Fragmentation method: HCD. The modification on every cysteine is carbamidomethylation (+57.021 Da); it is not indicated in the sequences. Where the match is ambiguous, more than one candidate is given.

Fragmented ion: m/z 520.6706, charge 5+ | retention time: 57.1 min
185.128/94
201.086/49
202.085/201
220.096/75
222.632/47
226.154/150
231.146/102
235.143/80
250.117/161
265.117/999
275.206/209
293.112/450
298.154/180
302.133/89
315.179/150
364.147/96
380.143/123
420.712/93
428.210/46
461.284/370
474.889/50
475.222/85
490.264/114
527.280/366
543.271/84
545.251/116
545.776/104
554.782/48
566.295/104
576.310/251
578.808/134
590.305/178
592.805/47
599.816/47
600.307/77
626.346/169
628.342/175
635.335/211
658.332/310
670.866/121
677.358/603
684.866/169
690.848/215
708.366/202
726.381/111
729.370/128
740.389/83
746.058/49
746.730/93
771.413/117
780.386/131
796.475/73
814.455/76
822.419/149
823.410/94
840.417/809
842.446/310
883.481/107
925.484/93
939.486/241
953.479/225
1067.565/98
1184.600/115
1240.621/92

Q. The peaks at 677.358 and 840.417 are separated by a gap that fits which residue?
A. It works out to 163.059, which fits tyrosine (Y) (residue mass 163.063).

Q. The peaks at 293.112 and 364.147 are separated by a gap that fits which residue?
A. The residue matching the gap of 71.035 is alanine (A), residue mass 71.037.

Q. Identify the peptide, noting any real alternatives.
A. YEALDCLRIPKSDVVYTDWKK [secure]

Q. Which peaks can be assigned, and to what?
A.
185.128 → int(AL)
201.086 → int(EA)
222.632 → y3-NH3++
226.154 → int(PK)
231.146 → y3++
265.117 → a2
275.206 → y2
293.112 → b2
302.133 → int(SDV)
315.179 → int(WK)
364.147 → b3
380.143 → int(YTD)
420.712 → y6++
428.210 → int(PKSD)
461.284 → y3
527.280 → int(PKSDV)
545.251 → int(DCLR)
576.310 → y4
626.346 → int(PKSDVV)
677.358 → y5
708.366 → y17+++
746.058 → y18+++
840.417 → y6
939.486 → y7
1240.621 → y10